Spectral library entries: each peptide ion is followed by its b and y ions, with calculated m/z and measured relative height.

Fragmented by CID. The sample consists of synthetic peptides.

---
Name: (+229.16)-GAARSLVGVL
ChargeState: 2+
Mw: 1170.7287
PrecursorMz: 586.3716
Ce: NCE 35
mz_array: [231.170,287.192,336.703,358.229,393.245,407.761,429.266,442.779,443.279,471.290,520.824,672.399,743.477,785.483,814.515,884.552,885.552,941.573,1040.641]
intensity_array: [30,30,80,40,110,10,70,20,170,619,999,20,20,40,50,60,70,110,40]
label: ["y2","b1","b5²⁺","b2","b6²⁺","y8²⁺","b3","b7²⁺","y9²⁺","b8²⁺","b9²⁺","b5","y7","b6","y8","b7","y9","b8","b9"]

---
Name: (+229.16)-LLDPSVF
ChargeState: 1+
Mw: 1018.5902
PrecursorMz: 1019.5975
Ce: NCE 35
mz_array: [343.254,456.338,571.365,755.450,854.518]
intensity_array: [60,80,999,80,250]
label: ["b1","b2","b3","b5","b6"]

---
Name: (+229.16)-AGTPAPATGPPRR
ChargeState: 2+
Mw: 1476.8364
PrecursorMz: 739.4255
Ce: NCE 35
mz_array: [301.207,358.229,426.246,459.276,510.291,525.326,556.329,560.815,582.347,589.325,627.366,652.370,683.395,724.419,795.456,851.485,896.504,922.522,953.525,1019.574,1050.578,1120.622,1147.631,1177.644,1303.732]
intensity_array: [100,140,30,380,70,60,10,20,80,90,230,999,50,30,60,120,110,20,140,280,10,30,20,40,959]
label: ["b1","b2","y8²⁺","b3","y10²⁺","y4","b4","y11²⁺","y5","y12²⁺","b5","b12²⁺","y6","b6","b7","y8","b8","y9","b9","y10","b10","y11","b11","y12","b12"]

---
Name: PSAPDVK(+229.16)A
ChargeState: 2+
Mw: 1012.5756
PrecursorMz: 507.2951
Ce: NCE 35
mz_array: [185.092,256.129,353.182,379.734,415.253,447.313,458.769,462.771,468.209,546.381,567.277,661.408,758.461,829.498,916.530]
intensity_array: [50,190,20,390,440,290,50,509,120,180,50,80,999,130,60]
label: ["b2","b3","b4","y5²⁺","y6²⁺","y2","y7²⁺","b7²⁺","b5","y3","b6","y4","y5","y6","y7"]

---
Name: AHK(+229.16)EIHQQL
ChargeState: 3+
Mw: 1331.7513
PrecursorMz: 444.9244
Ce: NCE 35
mz_array: [209.103,260.160,283.684,348.206,388.219,404.748,473.277,525.278,537.306,562.835,601.336,638.362,767.405]
intensity_array: [360,80,360,320,160,200,999,80,839,759,959,80,120]
label: ["b2","y2","b3²⁺","b4²⁺","y3","b5²⁺","b6²⁺","y4","b7²⁺","y7²⁺","b8²⁺","y5","y6"]

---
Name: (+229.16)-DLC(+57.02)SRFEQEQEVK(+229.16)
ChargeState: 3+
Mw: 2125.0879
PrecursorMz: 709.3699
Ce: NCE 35
mz_array: [345.197,366.726,376.276,431.226,458.281,475.344,504.760,559.798,569.282,604.387,618.312,633.311,697.832,705.344,732.445,754.899,761.862,826.383,834.914,861.488,875.917,891.456,989.547,1118.589,1137.556,1265.615,1651.758]
intensity_array: [235,88,676,176,235,500,118,88,647,382,323,353,970,29,411,118,235,470,147,235,529,999,323,59,59,59,29]
label: ["b1","y4²⁺","y1","b5²⁺","b2","y2","b6²⁺","y7²⁺","b7²⁺","y3","b3","b8²⁺","b9²⁺","b4","y4","y10²⁺","b10²⁺","b11²⁺","y11²⁺","y5","b12²⁺","y12²⁺","y6","y7","b7","b8","b11"]